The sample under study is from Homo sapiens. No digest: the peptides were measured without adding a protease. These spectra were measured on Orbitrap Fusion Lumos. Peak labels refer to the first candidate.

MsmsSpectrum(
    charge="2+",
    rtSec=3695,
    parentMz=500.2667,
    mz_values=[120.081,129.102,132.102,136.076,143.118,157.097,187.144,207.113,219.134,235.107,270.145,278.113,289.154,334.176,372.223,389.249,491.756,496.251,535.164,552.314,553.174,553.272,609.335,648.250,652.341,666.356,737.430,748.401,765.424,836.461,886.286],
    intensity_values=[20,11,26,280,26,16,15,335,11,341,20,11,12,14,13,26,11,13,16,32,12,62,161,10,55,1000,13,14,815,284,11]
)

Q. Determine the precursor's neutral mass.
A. 998.519 Da, the result of (m/z minus 1.00728) times 2.

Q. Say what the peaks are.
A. y1 = 132.102; y3 = 389.249; y4 = 552.314; y5 = 609.335; y6 = 666.356; y7 = 765.424; y8 = 836.461; b2 = 235.107; b3 = 334.176; y3-NH3 = 372.223; y7-NH3 = 748.401; a2 = 207.113; p-NH3++ = 491.756; int. VG-CO = 129.102; int. VG = 157.097; int. GGY = 278.113; Imm-Y = 136.076

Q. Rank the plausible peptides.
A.
1. YAVGGYTRL, probability 99%